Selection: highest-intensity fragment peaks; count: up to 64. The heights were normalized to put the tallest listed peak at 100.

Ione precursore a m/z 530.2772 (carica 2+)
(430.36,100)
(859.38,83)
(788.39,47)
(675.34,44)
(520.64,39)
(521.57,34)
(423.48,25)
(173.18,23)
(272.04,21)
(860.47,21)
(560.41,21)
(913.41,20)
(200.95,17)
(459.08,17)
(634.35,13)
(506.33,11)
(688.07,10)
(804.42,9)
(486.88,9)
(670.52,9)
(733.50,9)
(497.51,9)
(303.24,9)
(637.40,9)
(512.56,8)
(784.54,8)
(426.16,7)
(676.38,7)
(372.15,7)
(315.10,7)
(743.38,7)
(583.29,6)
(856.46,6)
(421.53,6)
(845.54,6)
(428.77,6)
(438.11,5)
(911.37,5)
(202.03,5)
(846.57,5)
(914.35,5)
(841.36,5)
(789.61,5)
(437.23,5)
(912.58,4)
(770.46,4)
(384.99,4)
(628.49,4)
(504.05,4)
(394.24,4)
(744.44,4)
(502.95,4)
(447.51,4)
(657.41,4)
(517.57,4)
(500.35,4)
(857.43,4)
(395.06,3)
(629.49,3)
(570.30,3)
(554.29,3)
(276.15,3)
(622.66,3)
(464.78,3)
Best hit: SLALDHFEK
Estimated probability: 99%
Mods: none
Formula: C48H74N12O15
Calculated mass: 1058.5397 Da
Mass error: +0.2 ppm
Share of listed intensity explained: 57%
Bond coverage: 8 of 8
Protein's organism: Oryza sativa
Neutral mass: 1058.540 Da
Residues the ladder does not order: none
Fragment ions:
  276.15 y2 +EK
  560.41 y4 +HF
  675.34 y5 +D
  788.39 y6 +L
  859.38 y7 +A
  430.36 y7^2
  486.88 y8^2 +L
  200.95 b2 +SL
  272.04 b3 +A
  500.35 b5 +LD
  637.40 b6 +H
  784.54 b7 +F
  913.41 b8 +E
  657.41 y5-18
  770.46 y6-18
  841.36 y7-18
  173.18 a2
  676.38 y5+i
  860.47 y7+i
  914.35 b8+i

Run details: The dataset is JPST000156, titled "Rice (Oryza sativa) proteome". The material is from Oryza sativa. The sample: material: undifferentiated cultured cells; extract: tryptic digest. For digestion, trypsin was used. Run on LTQ Orbitrap. Fragment m/z values are accurate only to about 0.5.